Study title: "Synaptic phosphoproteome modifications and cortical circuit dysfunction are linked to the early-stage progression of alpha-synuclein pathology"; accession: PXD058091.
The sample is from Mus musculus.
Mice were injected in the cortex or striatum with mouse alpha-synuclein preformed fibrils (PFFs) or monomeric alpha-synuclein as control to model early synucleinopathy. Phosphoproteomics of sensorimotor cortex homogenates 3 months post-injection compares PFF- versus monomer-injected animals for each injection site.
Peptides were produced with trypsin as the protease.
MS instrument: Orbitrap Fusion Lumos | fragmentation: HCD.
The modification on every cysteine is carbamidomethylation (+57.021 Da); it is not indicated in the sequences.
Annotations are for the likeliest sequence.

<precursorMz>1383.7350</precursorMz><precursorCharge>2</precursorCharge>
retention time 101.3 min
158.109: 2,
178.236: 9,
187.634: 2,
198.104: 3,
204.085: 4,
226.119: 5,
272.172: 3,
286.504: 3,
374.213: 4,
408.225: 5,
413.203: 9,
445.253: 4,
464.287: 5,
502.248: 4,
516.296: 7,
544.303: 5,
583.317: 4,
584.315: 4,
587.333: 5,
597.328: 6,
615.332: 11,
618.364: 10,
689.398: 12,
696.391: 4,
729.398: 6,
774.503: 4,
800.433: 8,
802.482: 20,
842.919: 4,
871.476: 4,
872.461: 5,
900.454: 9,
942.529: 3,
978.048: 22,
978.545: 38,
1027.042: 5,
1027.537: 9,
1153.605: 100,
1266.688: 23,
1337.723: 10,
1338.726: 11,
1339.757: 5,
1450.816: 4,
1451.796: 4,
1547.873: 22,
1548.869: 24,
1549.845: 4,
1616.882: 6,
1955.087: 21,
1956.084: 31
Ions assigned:
ion	m/z
y4	374.213
y5	445.253
y6	516.296
y7	587.333
y9	729.398
y10	800.433
y11	871.476
y12	942.529
y14	1153.605
y15	1266.688
y16	1337.723
y17	1450.816
y18	1547.873
y23++	1027.042
b5	544.303
b6	615.332
y19-H3PO4	1616.882
y23-H3PO4	1955.087
y23-H3PO4++	978.048
b4-H2O	413.203
b6-H2O	597.328
b7-H2O	696.391
int(PGA)	226.119
y23-H3PO4++ M+1	978.545
y23++ M+1	1027.537
y16 M+1	1338.726
y18 M+1	1548.869
y23-H3PO4 M+1	1956.084
Leading candidate: ETSLLAVPGALS(ph)PLAIPNAAAAAAAAAAGR
Confidence in the match: confident
PTMs: phosphorylation on S12; Mass error: +2.8 ppm; Species: Mus musculus; Neutral mass: 2765.455 Da